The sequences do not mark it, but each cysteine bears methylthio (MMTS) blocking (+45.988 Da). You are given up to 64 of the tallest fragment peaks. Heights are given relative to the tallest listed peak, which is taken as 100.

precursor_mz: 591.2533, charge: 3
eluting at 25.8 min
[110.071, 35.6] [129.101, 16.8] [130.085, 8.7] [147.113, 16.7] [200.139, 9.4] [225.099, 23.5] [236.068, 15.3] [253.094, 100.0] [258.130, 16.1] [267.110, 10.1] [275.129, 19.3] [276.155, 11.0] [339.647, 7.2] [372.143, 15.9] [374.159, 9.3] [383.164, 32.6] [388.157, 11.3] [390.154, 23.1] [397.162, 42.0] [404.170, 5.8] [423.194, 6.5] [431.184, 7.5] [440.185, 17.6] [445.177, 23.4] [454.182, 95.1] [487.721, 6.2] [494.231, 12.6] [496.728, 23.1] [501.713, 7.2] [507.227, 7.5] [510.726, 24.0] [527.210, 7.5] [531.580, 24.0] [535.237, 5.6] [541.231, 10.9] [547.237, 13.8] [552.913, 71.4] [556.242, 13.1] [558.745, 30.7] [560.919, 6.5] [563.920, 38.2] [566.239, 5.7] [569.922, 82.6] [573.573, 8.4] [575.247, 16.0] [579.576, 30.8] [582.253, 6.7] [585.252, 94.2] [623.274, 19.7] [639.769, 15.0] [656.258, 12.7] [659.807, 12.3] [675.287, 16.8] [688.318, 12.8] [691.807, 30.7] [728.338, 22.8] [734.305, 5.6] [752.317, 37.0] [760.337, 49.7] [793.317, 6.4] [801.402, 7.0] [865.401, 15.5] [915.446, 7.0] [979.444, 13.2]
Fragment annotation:
147.113	y1+ +K
276.155	y2+ +E
423.194	y3+ +M[Oxidation]
494.231	y4+ +A
623.274	y5+ +E
752.317	y6+ +E
865.401	y7+ +I
979.444	y8+ +N
691.807	y11++ +HEH
760.337	y12++ +H
507.227	y12+++
552.913	y13+++ +H
253.094	b2+ +DH
390.154	b3+ +H
527.210	b4+ +H
656.258	b5+ +E
793.317	b6+ +H
397.162	b6++
454.182	b7++ +N
510.726	b8++ +I
575.247	b9++ +E
639.769	b10++ +E
675.287	b11++ +A
130.085	y1-NH3+
688.318	y6-CH4SO+
734.305	y6-H2O+
801.402	y7-CH4SO+
915.446	y8-CH4SO+
659.807	y11-CH4SO++
728.338	y12-CH4SO++
372.143	b3-H2O+
388.157	b6-H2O++
445.177	b7-H2O++
566.239	b9-H2O++
225.099	a2+
569.922	parent-CH4SO+++
585.252	parent-H2O+++
267.110	internal-HE
275.129	internal-HH
404.170	internal-HHE
541.231	internal-HHHE
110.071	Imm-H
Suggested sequence: DHHHEHNIEEAM[Oxidation]EK
Match probability: 99%
PTMs: oxidation on M12
Elemental formula: C72H106N24O27S
Monoisotopic mass: 1770.7380 Da
Intensity explained: 75%
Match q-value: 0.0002
Taxon: Heligmosomoides polygyrus
Neutral mass: 1770.738 Da
Order taken from the database: none

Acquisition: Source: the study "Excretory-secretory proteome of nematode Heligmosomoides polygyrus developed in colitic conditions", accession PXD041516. The biological source of the sample is Heligmosomoides polygyrus bakeri. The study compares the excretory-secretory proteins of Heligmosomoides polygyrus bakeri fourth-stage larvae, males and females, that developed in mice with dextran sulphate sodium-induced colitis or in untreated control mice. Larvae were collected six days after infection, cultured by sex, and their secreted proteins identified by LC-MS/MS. Conditions of this sample: material: excretory-secretory products; time: L4 stage (6 days post infection). The peptides result from digestion with trypsin. Analysis was carried out on LTQ Orbitrap Elite.